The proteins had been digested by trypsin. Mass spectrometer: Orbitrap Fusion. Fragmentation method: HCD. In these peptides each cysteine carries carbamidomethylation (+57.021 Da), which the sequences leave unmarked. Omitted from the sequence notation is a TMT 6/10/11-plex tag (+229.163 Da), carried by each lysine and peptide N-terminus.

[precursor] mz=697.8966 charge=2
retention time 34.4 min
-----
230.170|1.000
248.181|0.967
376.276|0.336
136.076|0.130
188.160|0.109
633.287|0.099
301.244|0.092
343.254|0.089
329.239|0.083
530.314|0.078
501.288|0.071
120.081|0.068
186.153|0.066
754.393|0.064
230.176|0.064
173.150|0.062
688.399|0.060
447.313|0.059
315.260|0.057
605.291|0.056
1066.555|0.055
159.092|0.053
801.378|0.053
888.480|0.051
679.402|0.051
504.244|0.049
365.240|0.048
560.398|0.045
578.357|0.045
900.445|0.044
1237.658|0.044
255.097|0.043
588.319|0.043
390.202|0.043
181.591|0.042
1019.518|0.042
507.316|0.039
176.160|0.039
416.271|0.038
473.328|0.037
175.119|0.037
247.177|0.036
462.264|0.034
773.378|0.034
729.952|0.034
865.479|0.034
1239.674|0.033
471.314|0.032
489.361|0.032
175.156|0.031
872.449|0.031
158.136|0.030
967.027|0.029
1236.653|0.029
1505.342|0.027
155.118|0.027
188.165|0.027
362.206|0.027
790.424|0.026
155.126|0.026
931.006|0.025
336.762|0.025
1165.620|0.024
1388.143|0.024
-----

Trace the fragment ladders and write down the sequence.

Since the precursor at m/z 697.8966 has charge 2+, its neutral mass is 1393.779 Da.

The y series goes from the C-terminus, and its starting value is water plus a proton (19.018):
y1 376.276: +357.258 = K(+229.16)
y2 507.316: +131.040 = M
y3 578.357: +71.041 = A
y4 679.402: +101.045 = T
y5 865.479: +186.077 = W
y7 1066.555: +201.076 = perhaps N + S (order unknown)
From the last y ion up to MH+: 328.23 = V with the terminal +229.16

b-ion series, N-terminus onward, starting at 1.007 (a proton):
b1 329.239: +328.232 = V with the terminal +229.16
b2 416.271: +87.032 = S
b3 530.314: +114.043 = N
b 888.480: +358.166 = a gap (residues unknown)
b 1019.518: +131.038 = M
MH+ less water exceeds the last b ion by 357.26, corresponding to K(+229.16)

The spectrum matches VSNWTAMK, whose calculated mass is 1393.779 Da.

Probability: 99%
Peak identities: 159.09: W immonium, 230.17: cleaved tag, 301.24: a1, 329.24: b1, 376.28: y1, 416.27: b2, 507.32: y2, 530.31: b3, 578.36: y3, 679.40: y4, 865.48: y5, 888.48: b6, 1019.52: b7, 1066.56: y7